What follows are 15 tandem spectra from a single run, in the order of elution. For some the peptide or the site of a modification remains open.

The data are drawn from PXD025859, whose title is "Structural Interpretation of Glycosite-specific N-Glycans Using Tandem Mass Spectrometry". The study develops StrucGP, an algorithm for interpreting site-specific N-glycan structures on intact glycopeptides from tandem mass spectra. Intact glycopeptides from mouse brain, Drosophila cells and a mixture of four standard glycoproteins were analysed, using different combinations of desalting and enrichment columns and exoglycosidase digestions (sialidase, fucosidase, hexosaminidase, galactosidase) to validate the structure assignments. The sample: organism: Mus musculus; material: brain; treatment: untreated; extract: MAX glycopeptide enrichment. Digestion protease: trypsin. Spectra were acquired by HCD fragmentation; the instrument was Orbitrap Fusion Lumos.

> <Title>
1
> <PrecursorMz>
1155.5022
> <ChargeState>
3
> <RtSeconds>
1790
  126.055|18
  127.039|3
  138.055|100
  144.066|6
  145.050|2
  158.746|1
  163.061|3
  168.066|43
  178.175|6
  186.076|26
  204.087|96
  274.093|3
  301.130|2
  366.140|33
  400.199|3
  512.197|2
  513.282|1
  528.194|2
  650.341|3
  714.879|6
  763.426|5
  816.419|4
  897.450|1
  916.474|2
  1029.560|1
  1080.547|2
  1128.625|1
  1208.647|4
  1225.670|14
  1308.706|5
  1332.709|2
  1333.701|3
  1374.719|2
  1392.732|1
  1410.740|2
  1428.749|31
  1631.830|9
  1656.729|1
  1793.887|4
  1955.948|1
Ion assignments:
- 301.130: b2 +YH
- 400.199: b3 +V
- 513.282: b4 +L
- 650.341: b5 +H
- 763.426: b6 +I
- 138.055: oxonium HexNAc fragment
- 144.066: oxonium HexNAc fragment
- 168.066: oxonium HexNAc-2H2O
- 186.076: oxonium HexNAc-H2O
- 204.087: oxonium HexNAc
- 366.140: oxonium HexHexNAc
- 512.197: oxonium HexHexNAcFuc
- 528.194: oxonium Hex2HexNAc
- 714.879: Y1 2+
- 816.419: Y2 2+
- 897.450: Y3 2+
- 1225.670: Y0
- 1428.749: Y1
- 1631.830: Y2
- 1793.887: Y3
- 1955.948: Y4
Proposed peptide: YHVLHINTTK with an N-glycan of about 2239 Da, composition not settled
Certainty: very likely, 90%
Other candidates: n/a

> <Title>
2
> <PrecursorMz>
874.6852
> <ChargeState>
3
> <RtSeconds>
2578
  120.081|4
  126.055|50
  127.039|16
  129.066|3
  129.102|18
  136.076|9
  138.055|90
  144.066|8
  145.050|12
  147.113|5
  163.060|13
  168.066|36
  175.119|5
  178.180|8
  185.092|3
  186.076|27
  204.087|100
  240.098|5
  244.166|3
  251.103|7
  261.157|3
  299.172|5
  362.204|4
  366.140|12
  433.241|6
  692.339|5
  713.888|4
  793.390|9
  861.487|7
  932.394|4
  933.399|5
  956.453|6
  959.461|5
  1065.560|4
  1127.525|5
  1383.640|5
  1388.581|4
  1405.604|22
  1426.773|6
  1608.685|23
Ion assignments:
- 147.113: y1 +K
- 261.157: y2 +N
- 362.204: y3 +T
- 433.241: y4 +A
- 692.339: y6 +C[Carbamidomethyl]V
- 793.390: y7 +T
- 956.453: y8 +Y
- 1127.525: y10 +GN
- 129.102: y1-H2O
- 251.103: a2
- 138.055: oxonium HexNAc fragment
- 144.066: oxonium HexNAc fragment
- 168.066: oxonium HexNAc-2H2O
- 186.076: oxonium HexNAc-H2O
- 204.087: oxonium HexNAc
- 366.140: oxonium HexHexNAc
- 1405.604: Y0
- 1608.685: Y1
- 136.076: Imm-Y
Proposed peptide: DYGN[Glycan:HexNAc2Hex5]YTC[Carbamidomethyl]VATNK
Certainty: very likely, 90%
Other candidates: n/a
Residues the ladder does not order: D1-Y2, G3-N4, C7-V8

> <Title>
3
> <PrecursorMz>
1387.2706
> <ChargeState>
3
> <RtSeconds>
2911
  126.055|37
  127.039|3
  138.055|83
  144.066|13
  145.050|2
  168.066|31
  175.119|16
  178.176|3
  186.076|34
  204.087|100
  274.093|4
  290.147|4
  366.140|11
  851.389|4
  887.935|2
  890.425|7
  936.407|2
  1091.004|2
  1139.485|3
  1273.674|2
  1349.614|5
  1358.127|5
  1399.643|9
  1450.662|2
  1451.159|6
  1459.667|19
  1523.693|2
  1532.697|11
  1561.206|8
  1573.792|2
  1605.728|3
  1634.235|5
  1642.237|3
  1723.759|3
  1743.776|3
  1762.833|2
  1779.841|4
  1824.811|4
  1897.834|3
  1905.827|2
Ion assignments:
- 175.119: y1 +R
- 290.147: y2 +D
- 851.389: y7
- 1779.841: y15
- 890.425: y15 2+
- 1091.004: y20 2+
- 936.407: b10
- 1762.833: y15-NH3
- 138.055: oxonium HexNAc fragment
- 144.066: oxonium HexNAc fragment
- 168.066: oxonium HexNAc-2H2O
- 186.076: oxonium HexNAc-H2O
- 204.087: oxonium HexNAc
- 366.140: oxonium HexHexNAc
- 1358.127: Y0 2+
- 1459.667: Y1 2+
- 1532.697: Y1+Fuc 2+
- 1561.206: Y2 2+
- 1634.235: Y2+Fuc 2+
- 1642.237: Y3 2+
Proposed peptide: IGSYNGTAGDSLSYHQGRPFSTEDR carrying about 1445 Da of N-glycan of unsettled composition
Certainty: very likely, 90%
Other candidates: n/a

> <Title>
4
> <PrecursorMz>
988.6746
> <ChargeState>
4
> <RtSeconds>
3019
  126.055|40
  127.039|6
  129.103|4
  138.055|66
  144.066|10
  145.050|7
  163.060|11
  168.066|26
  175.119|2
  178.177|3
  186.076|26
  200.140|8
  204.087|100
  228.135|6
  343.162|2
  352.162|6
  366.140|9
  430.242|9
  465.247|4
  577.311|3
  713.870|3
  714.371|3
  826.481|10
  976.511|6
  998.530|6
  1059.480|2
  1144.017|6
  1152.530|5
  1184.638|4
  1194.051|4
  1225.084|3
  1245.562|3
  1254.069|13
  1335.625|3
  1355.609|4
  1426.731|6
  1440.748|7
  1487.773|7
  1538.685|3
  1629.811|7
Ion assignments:
- 175.119: y1 +R
- 826.481: y7
- 998.530: y9 +GD
- 1184.638: y11 +SV
- 138.055: oxonium HexNAc fragment
- 144.066: oxonium HexNAc fragment
- 168.066: oxonium HexNAc-2H2O
- 186.076: oxonium HexNAc-H2O
- 204.087: oxonium HexNAc
- 366.140: oxonium HexHexNAc
- 713.870: Y0 2+
- 1426.731: Y0
- 1629.811: Y1
- 714.371: Y0 2+ isotope
Proposed peptide: NQSVGDPNVDLIR carrying about 2524 Da of N-glycan of unsettled composition, taking the precursor as the M+1 isotope peak
Certainty: very likely, 90%
Other candidates: n/a

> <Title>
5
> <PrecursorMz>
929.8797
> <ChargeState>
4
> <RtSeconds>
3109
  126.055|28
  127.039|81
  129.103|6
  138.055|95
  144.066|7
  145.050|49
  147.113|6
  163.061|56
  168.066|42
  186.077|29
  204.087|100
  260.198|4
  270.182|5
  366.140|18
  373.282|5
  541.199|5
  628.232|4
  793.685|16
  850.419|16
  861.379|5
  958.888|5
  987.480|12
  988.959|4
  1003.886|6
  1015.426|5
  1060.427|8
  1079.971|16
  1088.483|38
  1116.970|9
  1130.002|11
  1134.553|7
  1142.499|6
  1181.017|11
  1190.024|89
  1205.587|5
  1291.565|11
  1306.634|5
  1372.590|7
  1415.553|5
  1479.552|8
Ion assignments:
- 147.113: y1 +K
- 260.198: y2 +L
- 373.282: y3 +L
- 850.419: y7
- 987.480: y8 +H
- 1134.553: y9 +F
- 1205.587: y10 +A
- 1306.634: y11 +T
- 541.199: b4
- 628.232: b5 +S
- 958.888: b16 2+
- 1015.426: b17 2+ +L
- 129.103: y1-H2O
- 138.055: oxonium HexNAc fragment
- 144.066: oxonium HexNAc fragment
- 168.066: oxonium HexNAc-2H2O
- 186.077: oxonium HexNAc-H2O
- 204.087: oxonium HexNAc
- 366.140: oxonium HexHexNAc
- 793.685: Y1 3+
- 861.379: Y2 3+
- 1088.483: Y0 2+
- 1190.024: Y1 2+
- 1291.565: Y2 2+
- 1372.590: Y3 2+
Proposed peptide: WGC[Carbamidomethyl]HSN[Glycan:HexNAc2Hex7]QTAFHGC[Carbamidomethyl]MELLK
Certainty: very likely, 90%
Other candidates: n/a
Protein match: Contactin-associated protein 1 (Cntnap1, O54991); Location: 495-512; Residues the ladder does not order: W1-H4, N6-Q7, G12-E15

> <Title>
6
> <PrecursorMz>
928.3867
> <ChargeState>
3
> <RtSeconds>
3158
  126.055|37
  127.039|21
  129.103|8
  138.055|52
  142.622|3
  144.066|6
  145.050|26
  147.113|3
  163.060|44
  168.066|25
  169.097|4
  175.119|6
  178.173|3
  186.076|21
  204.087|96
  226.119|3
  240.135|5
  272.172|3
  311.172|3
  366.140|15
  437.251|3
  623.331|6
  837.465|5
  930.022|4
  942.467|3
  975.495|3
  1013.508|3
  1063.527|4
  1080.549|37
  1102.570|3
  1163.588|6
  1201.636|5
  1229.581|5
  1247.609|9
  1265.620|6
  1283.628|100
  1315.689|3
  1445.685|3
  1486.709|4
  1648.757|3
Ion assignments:
- 175.119: y1 +R
- 437.251: y3 +YV
- 623.331: y4 +W
- 837.465: y6 +TI
- 138.055: oxonium HexNAc fragment
- 144.066: oxonium HexNAc fragment
- 168.066: oxonium HexNAc-2H2O
- 186.076: oxonium HexNAc-H2O
- 204.087: oxonium HexNAc
- 366.140: oxonium HexHexNAc
- 1080.549: Y0
- 1283.628: Y1
- 1486.709: Y2
- 1648.757: Y3
Proposed peptide: N[Glycan:HexNAc2Hex8]ETIWYVR
Certainty: very likely, 90%
Other candidates: n/a
Residues the ladder does not order: N1-E2, T3-I4, Y6-V7

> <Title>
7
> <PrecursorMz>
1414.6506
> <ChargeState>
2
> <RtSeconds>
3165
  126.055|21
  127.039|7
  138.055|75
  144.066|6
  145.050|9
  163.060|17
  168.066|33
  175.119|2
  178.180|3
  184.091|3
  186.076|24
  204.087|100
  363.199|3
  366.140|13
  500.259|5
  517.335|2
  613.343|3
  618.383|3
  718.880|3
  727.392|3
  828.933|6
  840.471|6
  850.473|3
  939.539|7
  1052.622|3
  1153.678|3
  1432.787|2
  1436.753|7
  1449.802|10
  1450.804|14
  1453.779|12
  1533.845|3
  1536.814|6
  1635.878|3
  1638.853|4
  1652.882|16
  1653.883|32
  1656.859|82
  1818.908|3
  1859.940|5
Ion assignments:
- 517.335: y5
- 618.383: y6 +T
- 850.473: y8 +TM
- 138.055: oxonium HexNAc fragment
- 144.066: oxonium HexNAc fragment
- 168.066: oxonium HexNAc-2H2O
- 186.076: oxonium HexNAc-H2O
- 204.087: oxonium HexNAc
- 366.140: oxonium HexHexNAc
- 1449.802: Y0
- 1652.882: Y1
- 1450.804: Y0 isotope
- 1653.883: Y1 isotope
Proposed peptide: LAVTNTTMTGTVLK with an N-glycan of about 1378 Da, composition not settled
Certainty: very likely, 90%
Other candidates: n/a

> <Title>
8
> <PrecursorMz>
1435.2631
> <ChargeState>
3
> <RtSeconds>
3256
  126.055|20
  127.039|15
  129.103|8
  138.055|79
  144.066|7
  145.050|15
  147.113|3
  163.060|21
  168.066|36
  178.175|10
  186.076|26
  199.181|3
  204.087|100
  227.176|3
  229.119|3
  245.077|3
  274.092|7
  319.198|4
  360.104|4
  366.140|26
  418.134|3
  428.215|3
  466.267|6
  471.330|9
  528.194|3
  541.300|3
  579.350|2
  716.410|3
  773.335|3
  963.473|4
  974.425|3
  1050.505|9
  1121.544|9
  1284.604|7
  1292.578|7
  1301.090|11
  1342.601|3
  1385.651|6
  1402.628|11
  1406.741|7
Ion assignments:
- 147.113: y1 +K
- 319.198: y3 +AT
- 466.267: y4 +F
- 579.350: y5 +L
- 716.410: y6 +H
- 963.473: y8 +SC[Carbamidomethyl]
- 1050.505: y9 +S
- 1121.544: y10 +A
- 1284.604: y11 +Y
- 1385.651: y12 +T
- 227.176: b2 +IL
- 541.300: b5 +DQA
- 974.425: b9
- 129.103: y1-H2O
- 199.181: a2
- 138.055: oxonium HexNAc fragment
- 144.066: oxonium HexNAc fragment
- 168.066: oxonium HexNAc-2H2O
- 186.076: oxonium HexNAc-H2O
- 204.087: oxonium HexNAc
- 366.140: oxonium HexHexNAc
- 528.194: oxonium Hex2HexNAc
- 1301.090: Y0 2+
- 1402.628: Y1 2+
- 229.119: int(LD)
- 428.215: int(LDQA)
Proposed peptide: ILDQAC[Carbamidomethyl]GTDNQTYASSC[Carbamidomethyl]HLFATK carrying about 1703 Da of N-glycan of unsettled composition
Certainty: very likely, 90%
Other candidates: n/a

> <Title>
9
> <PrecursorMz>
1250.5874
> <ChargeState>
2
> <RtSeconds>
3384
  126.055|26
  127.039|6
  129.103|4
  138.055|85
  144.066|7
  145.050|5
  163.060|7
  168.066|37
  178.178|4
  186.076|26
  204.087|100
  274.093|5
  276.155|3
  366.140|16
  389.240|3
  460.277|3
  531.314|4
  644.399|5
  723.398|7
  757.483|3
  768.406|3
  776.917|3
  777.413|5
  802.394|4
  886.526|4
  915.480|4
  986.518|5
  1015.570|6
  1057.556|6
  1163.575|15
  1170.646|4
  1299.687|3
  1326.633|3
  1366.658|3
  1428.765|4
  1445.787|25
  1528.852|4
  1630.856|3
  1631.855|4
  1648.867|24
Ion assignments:
- 276.155: y2 +EK
- 389.240: y3 +L
- 460.277: y4 +A
- 531.314: y5 +A
- 644.399: y6 +L
- 757.483: y7 +I
- 886.526: y8 +E
- 1015.570: y9 +E
- 802.394: b7
- 915.480: b8 +L
- 986.518: b9 +A
- 1057.556: b10 +A
- 1170.646: b11 +L
- 1299.687: b12 +E
- 129.103: y1-H2O
- 138.055: oxonium HexNAc fragment
- 144.066: oxonium HexNAc fragment
- 168.066: oxonium HexNAc-2H2O
- 186.076: oxonium HexNAc-H2O
- 204.087: oxonium HexNAc
- 366.140: oxonium HexHexNAc
- 723.398: Y0 2+
- 1445.787: Y0
- 1648.867: Y1
Proposed peptide: NSTKEEILAALEK, glycosylated (about 1054 Da of glycan, composition uncertain)
Certainty: very likely, 90%
Other candidates: n/a

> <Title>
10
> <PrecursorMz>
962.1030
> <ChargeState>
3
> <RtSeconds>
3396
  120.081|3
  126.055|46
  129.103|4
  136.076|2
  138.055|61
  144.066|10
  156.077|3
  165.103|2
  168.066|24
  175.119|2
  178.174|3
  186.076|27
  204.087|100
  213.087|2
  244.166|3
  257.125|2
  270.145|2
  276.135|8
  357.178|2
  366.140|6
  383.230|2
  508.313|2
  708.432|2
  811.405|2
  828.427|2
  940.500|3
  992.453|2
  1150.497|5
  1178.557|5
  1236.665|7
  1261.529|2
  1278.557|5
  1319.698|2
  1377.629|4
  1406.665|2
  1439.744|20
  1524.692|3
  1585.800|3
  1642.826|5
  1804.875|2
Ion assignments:
- 508.313: y4
- 708.432: y6 +TV
- 828.427: b7
- 129.103: y1-H2O
- 811.405: b7-NH3
- 138.055: oxonium HexNAc fragment
- 144.066: oxonium HexNAc fragment
- 168.066: oxonium HexNAc-2H2O
- 186.076: oxonium HexNAc-H2O
- 204.087: oxonium HexNAc
- 366.140: oxonium HexHexNAc
- 1236.665: Y0
- 1439.744: Y1
- 1585.800: Y1+Fuc
- 1642.826: Y2
- 1804.875: Y3
- 136.076: Imm-Y
Proposed peptide: WIN[Glycan:HexNAc5Hex3Fuc1]DTVVVYK
Certainty: very likely, 90%
Other candidates: n/a
Protein match: Inactive dipeptidyl peptidase 10 (Dpp10, Q6NXK7); Location: 89-98; Residues the ladder does not order: W1-D4, T5-V6, V8-K10

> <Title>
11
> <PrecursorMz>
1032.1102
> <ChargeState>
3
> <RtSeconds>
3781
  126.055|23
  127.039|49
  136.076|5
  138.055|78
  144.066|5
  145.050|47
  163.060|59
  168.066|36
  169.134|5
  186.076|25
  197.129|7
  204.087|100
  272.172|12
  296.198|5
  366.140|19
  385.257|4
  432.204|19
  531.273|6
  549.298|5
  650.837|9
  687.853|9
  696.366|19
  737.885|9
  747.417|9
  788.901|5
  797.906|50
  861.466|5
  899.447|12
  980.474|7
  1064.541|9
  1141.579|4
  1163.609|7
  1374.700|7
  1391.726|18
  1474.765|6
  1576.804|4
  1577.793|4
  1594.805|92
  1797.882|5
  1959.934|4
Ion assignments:
- 272.172: y2 +PR
- 385.257: y3 +L
- 747.417: y7
- 861.466: y8 +N
- 549.298: y10 2+ +HV
- 432.204: b3 +FFH
- 531.273: b4 +V
- 138.055: oxonium HexNAc fragment
- 144.066: oxonium HexNAc fragment
- 168.066: oxonium HexNAc-2H2O
- 186.076: oxonium HexNAc-H2O
- 204.087: oxonium HexNAc
- 366.140: oxonium HexHexNAc
- 696.366: Y0 2+
- 797.906: Y1 2+
- 899.447: Y2 2+
- 980.474: Y3 2+
- 1391.726: Y0
- 1594.805: Y1
- 1797.882: Y2
- 1959.934: Y3
Proposed peptide: FFHVN[Glycan:HexNAc2Hex8]GSAFLPR
Certainty: very likely, 90%
Other candidates: n/a
Protein match: BTB/POZ domain-containing protein 17 (Btbd17, Q9DB72); Location: 303-314; Residues the ladder does not order: G6-F9, P11-R12

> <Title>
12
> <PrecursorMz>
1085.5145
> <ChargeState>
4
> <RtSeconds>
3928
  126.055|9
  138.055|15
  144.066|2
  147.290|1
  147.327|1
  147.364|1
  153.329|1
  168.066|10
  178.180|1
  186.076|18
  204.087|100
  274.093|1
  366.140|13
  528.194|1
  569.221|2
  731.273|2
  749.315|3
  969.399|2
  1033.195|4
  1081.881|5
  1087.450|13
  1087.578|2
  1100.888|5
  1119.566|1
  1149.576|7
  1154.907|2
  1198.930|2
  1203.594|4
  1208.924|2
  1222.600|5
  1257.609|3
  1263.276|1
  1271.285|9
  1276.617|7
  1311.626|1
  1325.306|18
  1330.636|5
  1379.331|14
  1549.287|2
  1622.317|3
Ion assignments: no ion series assigned
Proposed peptide: none found

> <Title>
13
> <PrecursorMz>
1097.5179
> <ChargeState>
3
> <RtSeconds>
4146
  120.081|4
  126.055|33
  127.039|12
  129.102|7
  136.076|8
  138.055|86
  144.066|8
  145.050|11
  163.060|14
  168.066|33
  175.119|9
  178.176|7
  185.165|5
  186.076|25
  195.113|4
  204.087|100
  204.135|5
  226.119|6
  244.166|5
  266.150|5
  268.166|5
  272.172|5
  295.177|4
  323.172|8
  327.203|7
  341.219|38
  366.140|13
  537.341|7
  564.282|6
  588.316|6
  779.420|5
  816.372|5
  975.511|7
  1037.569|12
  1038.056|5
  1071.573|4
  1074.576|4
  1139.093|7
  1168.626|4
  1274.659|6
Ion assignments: no ion series assigned
Proposed peptide: no peptide assigned

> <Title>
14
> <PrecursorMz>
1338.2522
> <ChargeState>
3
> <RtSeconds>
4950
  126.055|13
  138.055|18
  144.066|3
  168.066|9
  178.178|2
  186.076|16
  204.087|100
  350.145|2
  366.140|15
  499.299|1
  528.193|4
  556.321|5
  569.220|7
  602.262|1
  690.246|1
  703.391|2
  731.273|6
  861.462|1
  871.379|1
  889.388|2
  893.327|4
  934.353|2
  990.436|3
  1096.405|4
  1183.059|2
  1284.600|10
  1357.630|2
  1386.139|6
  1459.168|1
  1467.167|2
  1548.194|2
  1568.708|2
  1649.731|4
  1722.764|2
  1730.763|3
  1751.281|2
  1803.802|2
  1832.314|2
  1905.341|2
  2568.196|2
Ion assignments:
- 499.299: y4
- 556.321: y5 +G
- 703.391: y6 +F
- 861.462: y8 +SA
- 602.262: b5
- 889.388: b7 +TW
- 990.436: b8 +T
- 871.379: b7-H2O
- 138.055: oxonium HexNAc fragment
- 144.066: oxonium HexNAc fragment
- 168.066: oxonium HexNAc-2H2O
- 186.076: oxonium HexNAc-H2O
- 204.087: oxonium HexNAc
- 366.140: oxonium HexHexNAc
- 528.193: oxonium Hex2HexNAc
- 1183.059: Y0 2+
- 1284.600: Y1 2+
- 1357.630: Y1+Fuc 2+
- 1386.139: Y2 2+
- 1459.168: Y2+Fuc 2+
- 1467.167: Y3 2+
- 1548.194: Y4 2+
- 2568.196: Y1
Proposed peptide: NNMEITWTPMN[Glycan:HexNAc5Hex3Fuc1]ATSAFGPNLR
Certainty: very likely, 90%
Other candidates: n/a
Residues the ladder does not order: N1-I5, T6-W7, P9-T13, S14-A15, P18-R21

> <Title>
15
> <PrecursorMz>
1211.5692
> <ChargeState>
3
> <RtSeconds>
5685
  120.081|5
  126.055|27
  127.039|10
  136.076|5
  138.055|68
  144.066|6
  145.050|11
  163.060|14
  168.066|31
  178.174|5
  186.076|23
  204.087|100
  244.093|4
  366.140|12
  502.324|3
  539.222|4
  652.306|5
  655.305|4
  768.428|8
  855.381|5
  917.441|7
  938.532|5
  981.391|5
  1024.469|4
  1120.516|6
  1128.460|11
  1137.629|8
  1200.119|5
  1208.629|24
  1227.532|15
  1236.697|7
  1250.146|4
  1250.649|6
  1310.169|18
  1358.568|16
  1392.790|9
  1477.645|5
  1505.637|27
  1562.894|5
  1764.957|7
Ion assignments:
- 502.324: y4
- 768.428: y6 +HE
- 938.532: y8 +AV
- 1137.629: y10 +AQ
- 1236.697: y11 +V
- 1392.790: y13 +GV
- 1562.894: y15 +AV
- 1764.957: y17 +SD
- 244.093: b2 +NE
- 539.222: b5 +SAH
- 652.306: b6 +I
- 1024.469: b10
- 138.055: oxonium HexNAc fragment
- 144.066: oxonium HexNAc fragment
- 168.066: oxonium HexNAc-2H2O
- 186.076: oxonium HexNAc-H2O
- 204.087: oxonium HexNAc
- 366.140: oxonium HexHexNAc
- 1208.629: Y0 2+
- 1310.169: Y1 2+
Proposed peptide: N[Glycan:HexNAc2Hex5]ESAHISDAVGVVAQAVHELLEK
Certainty: very likely, 90%
Other candidates: n/a
Residues the ladder does not order: N1-E2, S3-H5, S7-D8, A9-V10, G11-V12, A14-Q15, A16-V17, H18-E19, L20-K23